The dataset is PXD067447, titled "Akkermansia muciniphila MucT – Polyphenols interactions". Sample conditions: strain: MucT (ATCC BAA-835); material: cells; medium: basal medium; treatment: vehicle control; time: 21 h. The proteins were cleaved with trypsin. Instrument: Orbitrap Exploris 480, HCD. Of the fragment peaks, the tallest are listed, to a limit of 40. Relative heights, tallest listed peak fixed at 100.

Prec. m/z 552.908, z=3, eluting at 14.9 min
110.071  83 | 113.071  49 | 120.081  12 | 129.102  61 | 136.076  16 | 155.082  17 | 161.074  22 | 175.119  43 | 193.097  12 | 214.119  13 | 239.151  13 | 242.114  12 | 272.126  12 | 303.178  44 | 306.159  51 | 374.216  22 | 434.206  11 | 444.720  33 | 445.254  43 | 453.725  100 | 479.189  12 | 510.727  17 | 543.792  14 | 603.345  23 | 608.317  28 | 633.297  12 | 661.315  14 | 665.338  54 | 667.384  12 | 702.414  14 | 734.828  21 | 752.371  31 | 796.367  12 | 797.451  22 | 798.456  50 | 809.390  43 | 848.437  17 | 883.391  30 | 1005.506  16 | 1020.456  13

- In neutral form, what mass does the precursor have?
  In daltons, 1655.702, from (m/z − 1.00728) × 3.

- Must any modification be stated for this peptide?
  Yes. What should be reported: oxidation on M3.

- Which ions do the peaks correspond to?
  110.07 -> immonium H, 303.18 -> y2, 175.12 -> y1, 883.39 -> y7, 161.07 -> a2, 734.83 -> y12^2, 510.73 -> y8^2, 136.08 -> immonium Y, 661.32 -> y11^2, 1020.46 -> y8, 796.37 -> y6, 633.30 -> y5

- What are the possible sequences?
  GMM[Oxidation]STIHSYTNDQR (confidence 95%)
Likely interfering peptide: VGDMVTGQVAK [z=2] - 272.13 -> b3, 603.35 -> y6, 702.41 -> y7, 1005.51 -> y10